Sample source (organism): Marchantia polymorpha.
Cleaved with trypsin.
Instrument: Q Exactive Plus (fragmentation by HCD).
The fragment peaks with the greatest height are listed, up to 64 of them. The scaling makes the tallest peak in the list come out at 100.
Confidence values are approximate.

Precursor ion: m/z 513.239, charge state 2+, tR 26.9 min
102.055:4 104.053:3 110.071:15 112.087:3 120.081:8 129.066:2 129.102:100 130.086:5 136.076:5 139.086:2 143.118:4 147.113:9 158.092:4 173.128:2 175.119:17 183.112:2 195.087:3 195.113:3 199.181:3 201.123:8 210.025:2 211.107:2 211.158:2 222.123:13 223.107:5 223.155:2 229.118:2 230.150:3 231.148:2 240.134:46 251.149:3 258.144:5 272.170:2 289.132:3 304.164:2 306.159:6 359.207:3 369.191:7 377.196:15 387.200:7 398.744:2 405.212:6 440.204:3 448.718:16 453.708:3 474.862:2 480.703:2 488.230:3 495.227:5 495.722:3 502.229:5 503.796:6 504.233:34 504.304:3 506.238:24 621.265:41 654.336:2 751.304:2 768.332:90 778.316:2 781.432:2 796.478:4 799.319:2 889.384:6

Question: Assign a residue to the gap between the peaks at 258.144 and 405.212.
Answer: Delta = 147.068; match: phenylalanine (F) (residue mass 147.068).

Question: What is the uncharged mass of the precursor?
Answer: The calculation (m/z − 1.00728) × 2 returns 1024.463 Da.

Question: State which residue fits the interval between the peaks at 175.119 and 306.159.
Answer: Observed difference: 131.040. Matching residue: methionine (M). Residue mass: 131.040.

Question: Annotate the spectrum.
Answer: 175.119 is y1 +R | 306.159 is y2 +M | 377.196 is y3 +A | 506.238 is y4 +E | 621.265 is y5 +D | 768.332 is y6 +F | 448.718 is y7^2 +K | 258.144 is b2 +EK | 405.212 is b3 +F | 158.092 is y1-NH3 | 289.132 is y2-NH3 | 488.230 is y4-H2O | 751.304 is y6-NH3 | 440.204 is y7-NH3^2 | 240.134 is b2-H2O | 387.200 is b3-H2O | 502.229 is b4-H2O | 102.055 is a1 | 230.150 is a2 | 504.233 is prec-H2O^2 | 104.053 is imm M | 112.087 is imm R-NH3 | 120.081 is imm F

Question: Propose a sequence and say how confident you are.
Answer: EKFDEAMR (confident)

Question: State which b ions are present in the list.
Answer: b2 and b3.

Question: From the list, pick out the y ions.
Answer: y1, y2, y3, y4, y5, y6 and y7.